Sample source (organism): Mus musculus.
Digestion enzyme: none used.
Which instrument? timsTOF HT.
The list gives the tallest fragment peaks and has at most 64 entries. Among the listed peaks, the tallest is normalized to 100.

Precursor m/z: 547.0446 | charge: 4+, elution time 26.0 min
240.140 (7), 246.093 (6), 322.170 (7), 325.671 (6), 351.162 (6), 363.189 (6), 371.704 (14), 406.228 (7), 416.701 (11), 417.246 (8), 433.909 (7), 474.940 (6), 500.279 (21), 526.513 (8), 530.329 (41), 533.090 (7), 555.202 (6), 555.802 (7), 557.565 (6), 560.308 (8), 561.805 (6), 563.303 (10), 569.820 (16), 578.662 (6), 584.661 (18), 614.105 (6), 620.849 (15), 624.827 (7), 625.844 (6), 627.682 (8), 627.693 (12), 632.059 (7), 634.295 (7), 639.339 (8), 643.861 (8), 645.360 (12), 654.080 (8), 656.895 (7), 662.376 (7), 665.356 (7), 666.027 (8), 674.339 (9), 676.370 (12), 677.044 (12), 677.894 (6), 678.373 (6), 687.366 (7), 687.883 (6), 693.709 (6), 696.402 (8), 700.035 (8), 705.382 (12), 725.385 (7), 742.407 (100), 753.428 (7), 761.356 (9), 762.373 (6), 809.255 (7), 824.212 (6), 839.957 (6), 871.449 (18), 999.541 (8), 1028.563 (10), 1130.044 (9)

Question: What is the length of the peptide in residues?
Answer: The peptide has 18 residues.

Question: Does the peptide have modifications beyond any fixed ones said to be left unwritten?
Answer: The answer is no.

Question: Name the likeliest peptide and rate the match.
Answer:
* ASFQRNQLLQKEPDLRLE: highly likely

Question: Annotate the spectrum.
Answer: y6-17(2+) = 363.189; y6(2+) = 371.704; b7(2+) = 416.701; y3 = 417.246; y8(2+) = 500.279; y4 = 530.329; y9-17(2+) = 555.802; y14(3+) = 584.661; y10(2+) = 620.849; y5 = 645.360; y16(3+) = 676.370; y17(3+) = 705.382; y6-17 = 725.385; y6 = 742.407; y7 = 871.449; y8 = 999.541

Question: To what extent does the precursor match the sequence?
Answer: The theoretical m/z is 547.0486, which gives an error of -7.2 ppm.

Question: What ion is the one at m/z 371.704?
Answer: Peak m/z 371.704 -> y6(2+): the last 6 residues (PDLRLE), charge 2+.

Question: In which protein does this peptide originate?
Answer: Secretogranin-2 (Scg2, Q03517), residues 28 to 45.

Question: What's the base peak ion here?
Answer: The ion at m/z 742.407 is y6, corresponding to the last 6 residues (PDLRLE), charge 1+.